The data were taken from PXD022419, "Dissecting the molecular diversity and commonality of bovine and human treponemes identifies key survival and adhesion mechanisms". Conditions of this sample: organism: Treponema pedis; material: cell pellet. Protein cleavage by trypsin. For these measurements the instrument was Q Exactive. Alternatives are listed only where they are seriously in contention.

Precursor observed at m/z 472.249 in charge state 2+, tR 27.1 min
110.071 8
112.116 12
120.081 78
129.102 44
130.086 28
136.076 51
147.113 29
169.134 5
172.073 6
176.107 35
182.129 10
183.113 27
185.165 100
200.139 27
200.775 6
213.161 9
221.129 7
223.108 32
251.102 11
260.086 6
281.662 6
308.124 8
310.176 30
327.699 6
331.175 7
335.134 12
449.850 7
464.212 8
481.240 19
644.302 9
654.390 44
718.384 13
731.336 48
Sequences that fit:
- LVSYGNYK, confident, 99%
Modifications: none | Formula: C44H66N10O13 | Calculated monoisotopic mass: 942.4811 Da | Share of listed intensity explained: 59% | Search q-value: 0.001 | Precursor neutral mass: 942.483 Da
Marked peaks: 147.11 -> y1 | 310.18 -> y2 | 481.24 -> y4 | 644.30 -> y5 | 731.34 -> y6 | 213.16 -> b2 | 129.10 -> y1-H2O | 130.09 -> y1-NH3 | 464.21 -> y4-NH3 | 185.17 -> a2 | 172.07 -> internal GN | 223.11 -> internal SY-CO | 251.10 -> internal SY | 308.12 -> internal SYG | 335.13 -> internal YGN | 136.08 -> Y immonium